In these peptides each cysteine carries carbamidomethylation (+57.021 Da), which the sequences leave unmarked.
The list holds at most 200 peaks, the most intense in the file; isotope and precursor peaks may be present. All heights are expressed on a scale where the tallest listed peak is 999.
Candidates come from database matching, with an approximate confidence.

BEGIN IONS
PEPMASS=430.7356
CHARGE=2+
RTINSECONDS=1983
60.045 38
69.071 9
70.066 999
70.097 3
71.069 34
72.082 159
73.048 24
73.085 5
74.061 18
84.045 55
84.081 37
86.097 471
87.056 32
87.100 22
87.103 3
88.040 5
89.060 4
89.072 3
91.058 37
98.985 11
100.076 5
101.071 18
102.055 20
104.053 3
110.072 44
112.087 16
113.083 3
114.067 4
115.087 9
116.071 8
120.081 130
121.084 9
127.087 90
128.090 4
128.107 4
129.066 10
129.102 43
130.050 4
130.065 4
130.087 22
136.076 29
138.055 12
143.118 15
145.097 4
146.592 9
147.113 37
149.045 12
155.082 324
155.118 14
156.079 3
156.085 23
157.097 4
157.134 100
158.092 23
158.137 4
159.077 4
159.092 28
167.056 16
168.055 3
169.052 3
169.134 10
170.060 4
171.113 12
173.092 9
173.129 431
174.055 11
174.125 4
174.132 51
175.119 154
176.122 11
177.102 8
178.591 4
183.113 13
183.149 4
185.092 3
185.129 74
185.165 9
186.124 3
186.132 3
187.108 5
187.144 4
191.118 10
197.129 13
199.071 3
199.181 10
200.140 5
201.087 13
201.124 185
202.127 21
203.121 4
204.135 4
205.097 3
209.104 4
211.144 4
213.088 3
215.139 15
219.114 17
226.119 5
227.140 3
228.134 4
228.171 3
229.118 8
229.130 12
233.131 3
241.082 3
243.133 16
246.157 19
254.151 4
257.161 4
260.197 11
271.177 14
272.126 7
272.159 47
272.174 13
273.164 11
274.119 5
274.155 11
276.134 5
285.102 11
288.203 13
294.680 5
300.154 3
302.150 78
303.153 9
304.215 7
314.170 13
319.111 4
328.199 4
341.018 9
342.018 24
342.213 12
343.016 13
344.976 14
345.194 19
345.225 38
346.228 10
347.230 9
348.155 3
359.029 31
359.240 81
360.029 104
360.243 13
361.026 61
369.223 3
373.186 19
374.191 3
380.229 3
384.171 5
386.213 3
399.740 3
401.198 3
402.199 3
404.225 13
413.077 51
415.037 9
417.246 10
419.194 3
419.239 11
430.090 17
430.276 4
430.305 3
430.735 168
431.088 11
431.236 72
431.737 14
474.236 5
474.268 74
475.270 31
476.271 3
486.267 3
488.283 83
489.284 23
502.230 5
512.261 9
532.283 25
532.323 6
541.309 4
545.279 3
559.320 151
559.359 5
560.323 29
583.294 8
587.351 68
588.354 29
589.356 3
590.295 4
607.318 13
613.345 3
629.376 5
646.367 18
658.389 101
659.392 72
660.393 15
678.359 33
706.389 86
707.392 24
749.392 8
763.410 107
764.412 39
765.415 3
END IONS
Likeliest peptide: PGFAEALR
Estimated confidence: very strong
Also possible: none close
Elemental formula: C39H61N11O11; Mass error: +1.7 ppm; Cleavages seen: 7 of 7; Protein: Histidinol dehydrogenase (hisD, Q0K687); Precursor neutral mass: 859.457 Da
What each peak is:
| m/z | ion |
|---|---|
| 70.07 | immonium P |
| 71.07 | immonium P 13C |
| 84.05 | immonium E-H2O |
| 86.10 | immonium L/I |
| 87.10 | immonium L/I 13C |
| 102.06 | immonium E |
| 112.09 | immonium R-NH3 |
| 120.08 | immonium F |
| 121.08 | immonium F 13C |
| 127.09 | a2 |
| 128.09 | a2 13C |
| 155.08 | b2 |
| 156.09 | b2 13C |
| 157.13 | int AL-CO |
| 158.09 | y1-NH3 |
| 158.14 | int AL-CO 13C |
| 173.09 | int AE-CO |
| 175.12 | y1 |
| 176.12 | y1 13C |
| 177.10 | int GF-CO |
| 185.13 | int AL |
| 186.13 | int AL 13C |
| 191.12 | int FA-CO |
| 201.09 | int AE |
| 205.10 | int GF |
| 219.11 | int FA |
| 271.18 | y2-NH3 |
| 272.13 | int AEA |
| 274.16 | a3 |
| 276.13 | int GFA |
| 288.20 | y2 |
| 302.15 | b3 |
| 303.15 | b3 13C |
| 314.17 | int EAL |
| 342.21 | y3-NH3 |
| 345.19 | a4 |
| 348.16 | int FAE |
| 359.24 | y3 |
| 360.24 | y3 13C |
| 373.19 | b4 |
| 374.19 | b4 13C |
| 419.19 | int FAEA |
| 430.74 | precursor 2+ |
| 431.24 | precursor 2+ 13C |
| 431.74 | precursor 2+ 13C2 |
| 474.24 | a5 |
| 488.28 | y4 |
| 489.28 | y4 13C |
| 502.23 | b5 |
| 541.31 | y5-H2O |
| 559.32 | y5 |
| 560.32 | y5 13C |
| 706.39 | y6 |
| 707.39 | y6 13C |
| 763.41 | y7 |
| 764.41 | y7 13C |
| 765.42 | y7 13C2 |

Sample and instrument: Taxonomy: Cupriavidus necator H16. Sample conditions: strain: H16 (DSM 428); genome: GCA_000009285.2; material: whole cells; setting: chemostat steady state; medium: minimal medium, ammonium limitation (fructose carbon source); dilution rate: 0.25 per hour. The protease here was trypsin. Peptides were fragmented with HCD and the spectra were recorded on Q Exactive HF.